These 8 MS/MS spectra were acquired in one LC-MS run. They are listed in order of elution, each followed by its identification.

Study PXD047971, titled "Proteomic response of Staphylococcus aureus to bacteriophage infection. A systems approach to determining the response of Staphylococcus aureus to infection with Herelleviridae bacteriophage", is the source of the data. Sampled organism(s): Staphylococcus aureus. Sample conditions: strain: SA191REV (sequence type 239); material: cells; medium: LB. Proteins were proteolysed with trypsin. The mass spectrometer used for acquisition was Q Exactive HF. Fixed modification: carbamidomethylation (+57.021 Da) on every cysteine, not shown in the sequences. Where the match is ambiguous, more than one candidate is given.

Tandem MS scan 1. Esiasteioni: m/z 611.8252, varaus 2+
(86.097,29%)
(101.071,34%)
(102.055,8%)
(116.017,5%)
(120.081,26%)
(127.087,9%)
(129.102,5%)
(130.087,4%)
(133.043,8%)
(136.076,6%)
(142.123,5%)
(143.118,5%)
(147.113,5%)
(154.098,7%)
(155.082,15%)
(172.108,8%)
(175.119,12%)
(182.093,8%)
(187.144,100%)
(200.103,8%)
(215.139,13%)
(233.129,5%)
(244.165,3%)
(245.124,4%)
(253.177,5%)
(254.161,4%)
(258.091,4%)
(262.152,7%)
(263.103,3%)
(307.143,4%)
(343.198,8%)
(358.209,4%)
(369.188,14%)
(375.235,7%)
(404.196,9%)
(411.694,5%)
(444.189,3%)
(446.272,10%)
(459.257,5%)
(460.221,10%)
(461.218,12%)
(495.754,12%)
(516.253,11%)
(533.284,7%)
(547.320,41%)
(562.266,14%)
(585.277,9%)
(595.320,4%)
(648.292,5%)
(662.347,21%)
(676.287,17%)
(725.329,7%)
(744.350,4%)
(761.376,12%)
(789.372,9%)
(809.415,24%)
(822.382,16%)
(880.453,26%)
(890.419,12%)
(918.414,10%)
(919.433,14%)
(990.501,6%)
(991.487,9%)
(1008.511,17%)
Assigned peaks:
* 175.119 = y1
* 262.152 = y2
* 375.235 = y3
* 446.272 = y4
* 547.320 = y5
* 662.347 = y6
* 809.415 = y7
* 880.453 = y8
* 1008.511 = y9
* 215.139 = b2
* 343.198 = b3
* 245.124 = y2-NH3
* 358.209 = y3-NH3
* 990.501 = y9-H2O
* 991.487 = y9-NH3
* 495.754 = y9-H2O++
* 187.144 = a2
* 172.108 = internal QA-CO
* 200.103 = internal QA
* 263.103 = internal FD
* 86.097 = immonium L/I
* 101.071 = immonium Q
* 120.081 = immonium F
Rank 1: TIQAFDTALSR
Confidence: very strong, 99%
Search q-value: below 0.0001

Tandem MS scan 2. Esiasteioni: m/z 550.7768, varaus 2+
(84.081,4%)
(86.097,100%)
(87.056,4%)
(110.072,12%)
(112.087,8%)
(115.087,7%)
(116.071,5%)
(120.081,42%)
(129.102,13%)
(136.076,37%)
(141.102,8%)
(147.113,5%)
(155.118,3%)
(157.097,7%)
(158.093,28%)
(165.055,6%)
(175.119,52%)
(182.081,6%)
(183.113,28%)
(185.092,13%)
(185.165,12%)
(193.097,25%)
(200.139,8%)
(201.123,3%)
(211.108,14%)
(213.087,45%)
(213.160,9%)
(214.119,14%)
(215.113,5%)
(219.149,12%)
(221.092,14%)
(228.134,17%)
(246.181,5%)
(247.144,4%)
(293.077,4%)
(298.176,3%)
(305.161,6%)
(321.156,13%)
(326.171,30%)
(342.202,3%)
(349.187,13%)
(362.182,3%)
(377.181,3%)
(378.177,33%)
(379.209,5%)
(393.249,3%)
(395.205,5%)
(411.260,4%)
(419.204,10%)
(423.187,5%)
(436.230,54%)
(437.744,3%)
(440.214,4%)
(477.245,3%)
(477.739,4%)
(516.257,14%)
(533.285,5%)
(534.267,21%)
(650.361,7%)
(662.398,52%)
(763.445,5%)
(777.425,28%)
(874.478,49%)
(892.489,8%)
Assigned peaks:
* 147.113 = y1
* 246.181 = y2
* 477.245 = y8++
* 247.144 = b2
* 129.102 = y1-H2O
* 219.149 = a2
* 84.081 = immonium K-NH3
* 87.056 = immonium N
* 120.081 = immonium F
Rank 1: FVNMFTDVK
Confidence: strong, 90%
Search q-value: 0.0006
Likely also present: INPDLIGGFR/2 at m/z 551.31, with y1 175.119, b2 228.134, y3 379.209, y4 436.230, b4 440.214, y6 662.398, y7 777.425, y8 874.478

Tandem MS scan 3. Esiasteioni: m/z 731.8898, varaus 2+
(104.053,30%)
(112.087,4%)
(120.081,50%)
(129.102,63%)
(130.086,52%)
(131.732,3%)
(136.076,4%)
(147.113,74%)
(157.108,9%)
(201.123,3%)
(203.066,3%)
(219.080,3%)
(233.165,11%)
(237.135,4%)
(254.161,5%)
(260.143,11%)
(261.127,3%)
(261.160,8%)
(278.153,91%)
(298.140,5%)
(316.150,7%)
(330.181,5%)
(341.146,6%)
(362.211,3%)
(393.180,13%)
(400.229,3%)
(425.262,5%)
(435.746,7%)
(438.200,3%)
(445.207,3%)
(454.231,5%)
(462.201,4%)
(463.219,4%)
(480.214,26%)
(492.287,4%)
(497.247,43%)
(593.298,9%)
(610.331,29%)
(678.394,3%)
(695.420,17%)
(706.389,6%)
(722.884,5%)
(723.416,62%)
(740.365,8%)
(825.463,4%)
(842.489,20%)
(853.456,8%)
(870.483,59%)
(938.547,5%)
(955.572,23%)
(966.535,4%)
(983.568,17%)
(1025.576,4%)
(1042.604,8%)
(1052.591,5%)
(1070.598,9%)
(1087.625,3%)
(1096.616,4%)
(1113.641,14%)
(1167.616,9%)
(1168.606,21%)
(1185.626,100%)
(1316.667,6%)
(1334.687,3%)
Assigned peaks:
* 147.113 = y1
* 278.153 = y2
* 393.180 = y3
* 480.214 = y4
* 593.298 = y5
* 740.365 = y6
* 853.456 = y7
* 966.535 = y8
* 254.161 = b2
* 497.247 = b4
* 610.331 = b5
* 723.416 = b6
* 362.211 = b6++
* 870.483 = b7
* 435.746 = b7++
* 983.568 = b8
* 492.287 = b8++
* 1070.598 = b9
* 1185.626 = b10
* 1316.667 = b11
* 129.102 = y1-H2O
* 130.086 = y1-NH3
* 260.143 = y2-H2O
* 261.127 = y2-NH3
* 462.201 = y4-H2O
* 237.135 = b2-NH3
* 706.389 = b6-NH3
* 1052.591 = b9-H2O
* 1167.616 = b10-H2O
* 1168.606 = b10-NH3
* 695.420 = a6
* 842.489 = a7
* 955.572 = a8
* 1042.604 = a9
* 722.884 = precursor-H2O++
* 201.123 = internal LS
* 203.066 = internal SD
* 233.165 = internal IF-CO
* 261.160 = internal IF
* 298.140 = internal LSD-H2O
* 316.150 = internal LSD
* 341.146 = internal PQD
* 454.231 = internal PQDL
* 463.219 = internal FLSD
* 104.053 = immonium M
* 112.087 = immonium R-NH3
* 120.081 = immonium F
Rank 1: RPQDLIFLSDMK
Confidence: very strong, 99%
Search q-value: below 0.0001 | Source protein: Aconitate hydratase A (acnA, P63433) | Taxon: Staphylococcus aureus

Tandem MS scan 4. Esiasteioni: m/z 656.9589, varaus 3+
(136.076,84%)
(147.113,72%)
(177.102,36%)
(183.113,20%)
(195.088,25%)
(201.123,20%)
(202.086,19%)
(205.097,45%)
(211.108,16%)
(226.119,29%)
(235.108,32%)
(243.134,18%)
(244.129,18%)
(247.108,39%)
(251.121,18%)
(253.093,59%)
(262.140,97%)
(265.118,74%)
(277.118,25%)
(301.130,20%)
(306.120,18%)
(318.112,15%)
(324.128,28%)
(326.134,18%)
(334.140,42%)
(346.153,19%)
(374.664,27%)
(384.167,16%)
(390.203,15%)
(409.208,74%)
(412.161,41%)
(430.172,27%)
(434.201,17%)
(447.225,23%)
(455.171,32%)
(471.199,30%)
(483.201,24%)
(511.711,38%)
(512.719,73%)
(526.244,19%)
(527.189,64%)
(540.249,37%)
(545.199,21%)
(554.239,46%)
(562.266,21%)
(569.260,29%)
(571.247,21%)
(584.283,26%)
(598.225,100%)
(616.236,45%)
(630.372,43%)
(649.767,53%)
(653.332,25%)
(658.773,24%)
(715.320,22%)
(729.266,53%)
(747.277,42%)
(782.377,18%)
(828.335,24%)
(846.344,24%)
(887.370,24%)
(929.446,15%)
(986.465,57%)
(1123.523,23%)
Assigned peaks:
* 147.113 = y1
* 262.140 = y2
* 409.208 = y3
* 540.249 = y4
* 653.332 = y5
* 782.377 = y6
* 929.446 = y7
* 986.465 = y8
* 1123.523 = y9
* 562.266 = y9++
* 430.172 = b3
* 545.199 = b4
* 616.236 = b5
* 747.277 = b6
* 846.344 = b7
* 658.773 = b11++
* 715.320 = b12++
* 244.129 = y2-H2O
* 412.161 = b3-H2O
* 527.189 = b4-H2O
* 598.225 = b5-H2O
* 729.266 = b6-H2O
* 828.335 = b7-H2O
* 483.201 = b8-H2O++
* 511.711 = b9-H2O++
* 649.767 = b11-H2O++
* 265.118 = a2
* 177.102 = internal GF-CO
* 195.088 = internal HG
* 205.097 = internal GF
* 243.134 = internal EL
* 253.093 = internal HD
* 277.118 = internal FE
* 301.130 = internal YH
* 318.112 = internal DAM
* 324.128 = internal HDA
* 334.140 = internal GFE
* 390.203 = internal FEL
* 447.225 = internal GFEL
* 455.171 = internal HDAM
* 471.199 = internal HGFE
* 136.076 = immonium Y
Rank 1: EYHDAMVHGFELMFDK
Confidence: very strong, 99%
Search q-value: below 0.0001

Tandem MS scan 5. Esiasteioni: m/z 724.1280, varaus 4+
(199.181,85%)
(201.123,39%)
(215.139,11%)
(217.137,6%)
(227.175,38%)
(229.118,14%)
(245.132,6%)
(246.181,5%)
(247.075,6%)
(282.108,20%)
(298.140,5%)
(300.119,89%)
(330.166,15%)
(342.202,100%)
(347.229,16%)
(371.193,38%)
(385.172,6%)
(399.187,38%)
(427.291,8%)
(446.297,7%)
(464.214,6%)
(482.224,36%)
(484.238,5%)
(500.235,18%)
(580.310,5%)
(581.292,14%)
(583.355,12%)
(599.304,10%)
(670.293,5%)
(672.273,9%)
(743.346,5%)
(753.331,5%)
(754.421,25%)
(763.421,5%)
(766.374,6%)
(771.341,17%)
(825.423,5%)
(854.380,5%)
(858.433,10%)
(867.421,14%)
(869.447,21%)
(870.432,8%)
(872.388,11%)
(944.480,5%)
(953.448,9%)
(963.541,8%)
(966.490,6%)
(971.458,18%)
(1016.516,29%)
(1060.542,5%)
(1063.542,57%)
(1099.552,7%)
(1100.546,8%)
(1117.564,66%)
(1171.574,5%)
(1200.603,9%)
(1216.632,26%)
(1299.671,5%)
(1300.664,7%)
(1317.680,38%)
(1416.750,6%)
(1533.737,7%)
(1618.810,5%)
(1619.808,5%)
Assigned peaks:
* 580.310 = y4
* 766.374 = y6
* 867.421 = y7
* 966.490 = y8
* 1063.542 = y9
* 1200.603 = y10
* 1533.737 = y13
* 944.480 = y17++
* 215.139 = b2
* 330.166 = b3
* 1060.542 = b11-NH3
* 1117.564 = b12-NH3
Rank 1: TLDIGGQALHAGLIGFEHPVTGEYIER
Confidence: strong, 90%
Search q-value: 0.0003
Likely also present: IIDIPSDVTVTFDGNHVTVK/3 at m/z 724.05, with b2 227.175, y2 246.181, b3 342.202, y3 347.229, y4 446.297, y5 583.355, y7 754.421, y8 869.447, y9 1016.516, y11 1216.632, y12 1317.680, y13 1416.750, y15 1618.810

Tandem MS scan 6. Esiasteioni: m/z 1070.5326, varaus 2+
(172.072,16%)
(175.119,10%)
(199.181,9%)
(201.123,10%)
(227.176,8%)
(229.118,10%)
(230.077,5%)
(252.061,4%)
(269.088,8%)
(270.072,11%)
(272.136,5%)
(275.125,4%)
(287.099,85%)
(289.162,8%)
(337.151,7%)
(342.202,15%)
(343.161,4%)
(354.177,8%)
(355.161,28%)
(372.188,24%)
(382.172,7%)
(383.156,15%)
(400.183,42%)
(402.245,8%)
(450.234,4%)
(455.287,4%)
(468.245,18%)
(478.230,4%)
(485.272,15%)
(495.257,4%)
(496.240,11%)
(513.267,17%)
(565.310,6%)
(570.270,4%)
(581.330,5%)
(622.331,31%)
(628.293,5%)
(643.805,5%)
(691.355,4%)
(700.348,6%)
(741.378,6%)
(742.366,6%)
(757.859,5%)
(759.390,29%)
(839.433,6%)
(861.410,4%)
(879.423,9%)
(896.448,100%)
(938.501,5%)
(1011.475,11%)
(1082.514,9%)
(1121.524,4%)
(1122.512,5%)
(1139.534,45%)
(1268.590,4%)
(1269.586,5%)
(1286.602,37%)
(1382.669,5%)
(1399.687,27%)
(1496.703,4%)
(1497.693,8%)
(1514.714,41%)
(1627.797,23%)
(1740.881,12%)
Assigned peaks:
* 175.119 = y1
* 289.162 = y2
* 402.245 = y3
* 565.310 = y4
* 622.331 = y5
* 759.390 = y6
* 896.448 = y7
* 1011.475 = y8
* 1082.514 = y9
* 1139.534 = y10
* 570.270 = y10++
* 1286.602 = y11
* 643.805 = y11++
* 1399.687 = y12
* 700.348 = y12++
* 1514.714 = y13
* 757.859 = y13++
* 1627.797 = y14
* 1740.881 = y15
* 172.072 = b2
* 287.099 = b3
* 400.183 = b4
* 513.267 = b5
* 741.378 = b7
* 272.136 = y2-NH3
* 742.366 = y6-NH3
* 879.423 = y7-NH3
* 1121.524 = y10-H2O
* 1122.512 = y10-NH3
* 1268.590 = y11-H2O
* 1269.586 = y11-NH3
* 1382.669 = y12-NH3
* 1496.703 = y13-H2O
* 1497.693 = y13-NH3
* 269.088 = b3-H2O
* 270.072 = b3-NH3
* 382.172 = b4-H2O
* 383.156 = b4-NH3
* 495.257 = b5-H2O
* 496.240 = b5-NH3
* 372.188 = a4
* 485.272 = a5
* 199.181 = internal IL-CO
* 201.123 = internal DI-CO
* 227.176 = internal IL
* 229.118 = internal DI
* 230.077 = internal ND
* 275.125 = internal HH
* 342.202 = internal DIL
* 343.161 = internal NDI
* 455.287 = internal DILI
Rank 1: GNDILIDLFGADHHGYINR
Confidence: very strong, 99%
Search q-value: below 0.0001 | Source protein: Arginine--tRNA ligase (argS, Q932F6) | Taxon: Staphylococcus aureus

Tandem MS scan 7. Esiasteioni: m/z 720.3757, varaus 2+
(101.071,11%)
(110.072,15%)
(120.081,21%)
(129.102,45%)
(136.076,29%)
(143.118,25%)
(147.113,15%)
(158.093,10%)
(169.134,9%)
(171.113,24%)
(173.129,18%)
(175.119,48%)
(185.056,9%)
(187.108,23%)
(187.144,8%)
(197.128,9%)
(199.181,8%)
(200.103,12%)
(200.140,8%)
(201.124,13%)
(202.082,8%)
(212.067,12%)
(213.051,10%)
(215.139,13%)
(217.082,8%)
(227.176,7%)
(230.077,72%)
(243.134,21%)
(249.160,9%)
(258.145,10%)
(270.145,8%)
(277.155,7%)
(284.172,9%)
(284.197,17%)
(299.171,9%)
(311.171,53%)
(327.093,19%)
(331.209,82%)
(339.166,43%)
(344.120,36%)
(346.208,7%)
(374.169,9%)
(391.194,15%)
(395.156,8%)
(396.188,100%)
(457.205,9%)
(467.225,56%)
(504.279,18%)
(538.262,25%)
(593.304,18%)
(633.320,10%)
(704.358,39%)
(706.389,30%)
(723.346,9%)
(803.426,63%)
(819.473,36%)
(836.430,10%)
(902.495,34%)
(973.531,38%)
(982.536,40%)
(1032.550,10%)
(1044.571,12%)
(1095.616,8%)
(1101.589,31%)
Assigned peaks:
* 175.119 = y1
* 391.194 = y3
* 504.279 = y4
* 633.320 = y5
* 704.358 = y6
* 803.426 = y7
* 902.495 = y8
* 973.531 = y9
* 1044.571 = y10
* 1101.589 = y11
* 339.166 = b4
* 396.188 = b5
* 467.225 = b6
* 538.262 = b7
* 158.093 = y1-NH3
* 374.169 = y3-NH3
* 311.171 = a4
* 200.103 = internal GAA
* 299.171 = internal VGAA
* 101.071 = immonium Q
Rank 1: (-17.03)-QAGVGAAVVAELSER
Confidence: very strong, 99%
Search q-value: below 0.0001
Likely also present: GLLLSSIESNDPVLYFEHK/3 at m/z 721.04, with y1 147.113, b2 171.113, y2 284.172, b3 284.197, y5 723.346, y6 836.430, y8 1032.550

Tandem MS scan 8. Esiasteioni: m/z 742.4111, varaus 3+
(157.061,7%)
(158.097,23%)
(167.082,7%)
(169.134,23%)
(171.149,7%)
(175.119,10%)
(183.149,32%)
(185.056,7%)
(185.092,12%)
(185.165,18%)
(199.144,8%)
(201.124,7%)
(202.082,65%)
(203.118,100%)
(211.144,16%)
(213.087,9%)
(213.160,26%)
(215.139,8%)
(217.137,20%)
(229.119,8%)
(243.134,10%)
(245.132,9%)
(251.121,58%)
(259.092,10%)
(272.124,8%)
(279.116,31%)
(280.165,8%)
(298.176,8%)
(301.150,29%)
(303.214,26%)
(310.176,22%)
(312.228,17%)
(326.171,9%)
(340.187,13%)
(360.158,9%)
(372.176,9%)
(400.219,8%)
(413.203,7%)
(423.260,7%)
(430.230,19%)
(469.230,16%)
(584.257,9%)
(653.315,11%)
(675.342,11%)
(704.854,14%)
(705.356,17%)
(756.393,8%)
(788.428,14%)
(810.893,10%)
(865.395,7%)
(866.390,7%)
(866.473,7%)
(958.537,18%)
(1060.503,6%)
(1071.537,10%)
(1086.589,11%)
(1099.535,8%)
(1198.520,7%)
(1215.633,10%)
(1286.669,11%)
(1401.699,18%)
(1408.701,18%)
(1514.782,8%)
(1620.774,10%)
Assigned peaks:
* 175.119 = y1
* 303.214 = y2
* 675.342 = y5
* 788.428 = y6
* 958.537 = y8
* 1086.589 = y9
* 1215.633 = y10
* 1286.669 = y11
* 1401.699 = y12
* 1514.782 = y13
* 202.082 = b2
* 301.150 = b3
* 400.219 = b4
* 185.056 = b2-NH3
* 312.228 = internal VVL
Rank 1: SNVVLVVIDAEQGIIEQDKR
Confidence: very strong, 99%
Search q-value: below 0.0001 | Source protein: GTPase Der (der, P64059) | Taxon: Staphylococcus aureus